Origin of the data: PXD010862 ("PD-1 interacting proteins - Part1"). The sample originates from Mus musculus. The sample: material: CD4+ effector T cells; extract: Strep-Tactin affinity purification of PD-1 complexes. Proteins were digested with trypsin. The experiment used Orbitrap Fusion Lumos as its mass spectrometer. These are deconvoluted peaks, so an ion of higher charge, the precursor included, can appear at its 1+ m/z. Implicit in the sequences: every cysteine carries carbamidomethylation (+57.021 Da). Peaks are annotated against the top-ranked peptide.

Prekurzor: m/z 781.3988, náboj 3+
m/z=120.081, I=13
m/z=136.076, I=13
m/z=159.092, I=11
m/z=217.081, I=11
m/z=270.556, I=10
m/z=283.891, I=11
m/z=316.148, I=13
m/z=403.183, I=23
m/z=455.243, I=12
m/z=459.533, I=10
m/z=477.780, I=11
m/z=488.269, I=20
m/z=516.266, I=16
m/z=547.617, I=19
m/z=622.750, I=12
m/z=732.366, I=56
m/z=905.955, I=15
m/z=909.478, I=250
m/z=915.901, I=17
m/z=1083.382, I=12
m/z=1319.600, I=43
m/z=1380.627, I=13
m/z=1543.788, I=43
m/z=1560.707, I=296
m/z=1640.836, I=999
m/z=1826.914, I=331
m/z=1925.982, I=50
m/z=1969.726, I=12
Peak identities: 909.478 [y8]; 455.243 [y8++]; 1543.788 [y14]; 1640.836 [y15 +P]; 1826.914 [y16 +W]; 1925.982 [y17 +V]; 516.266 [b5]; 488.269 [a5]; 217.081 [internal-SE]; 316.148 [internal-SEV]; 403.183 [internal-SSEV]; 159.092 [imm(W)]
Peptide call: ISSEVWPPAESHLPPESQPVR (confidence 0.90)
Molecular formula: C105H160N28O33 | Calculated mass: 2341.1703 Da | Intensity explained: 76% | Cleavages seen: 5 of 20 | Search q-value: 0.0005 | Order not shown by the fragments: I1-E4, P8-L13, P14-R21